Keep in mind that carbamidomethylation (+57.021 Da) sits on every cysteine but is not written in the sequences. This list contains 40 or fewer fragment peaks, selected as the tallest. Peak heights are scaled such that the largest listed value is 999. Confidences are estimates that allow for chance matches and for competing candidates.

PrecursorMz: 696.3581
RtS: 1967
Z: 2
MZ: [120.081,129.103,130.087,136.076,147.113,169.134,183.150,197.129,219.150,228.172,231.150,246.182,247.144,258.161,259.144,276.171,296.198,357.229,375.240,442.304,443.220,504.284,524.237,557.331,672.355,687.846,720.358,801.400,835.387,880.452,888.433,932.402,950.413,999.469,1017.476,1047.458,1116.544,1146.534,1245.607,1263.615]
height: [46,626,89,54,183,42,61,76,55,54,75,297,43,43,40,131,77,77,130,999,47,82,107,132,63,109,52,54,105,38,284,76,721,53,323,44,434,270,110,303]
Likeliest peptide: KFVESEDDPVVK
Posterior probability: 0.99
Modifications: none | Calculated monoisotopic mass: 1390.6980 Da | Mass error: +2.6 ppm | Protein: Cyclin-dependent kinase-like 4 (CDKL4, Q5MAI5) | Taxon: Homo sapiens | Residues the ladder does not order: none
Annotation: y4 442.304 | b8 950.413 | y1-H2O 129.103 | y10 1116.544 | y9 1017.476 | y11 1263.615 | y2 246.182 | y8 888.433 | b10 1146.534 | y1 147.113 | y5 557.331 | b2 276.171 | b3 375.240 | b11 1245.607 | precursor-NH3++ 687.846 | b9++ 524.237 | b7 835.387 | y1-NH3 130.087 | b4 504.284 | int(PVV) 296.198 | b3-H2O 357.229 | int(PV) 197.129 | b8-H2O 932.402 | y6 672.355 | int(FV-CO) 219.150 | y2-H2O 228.172 | y7 801.400 | y9-H2O 999.469 | b6 720.358 | F immonium 120.081 | b9 1047.458 | b2-H2O 258.161 | int(FV) 247.144 | int(PV-CO) 169.134 | b2-NH3 259.144

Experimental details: Species of origin: Homo sapiens. Cleavage enzyme: trypsin. The method of fragmentation was HCD.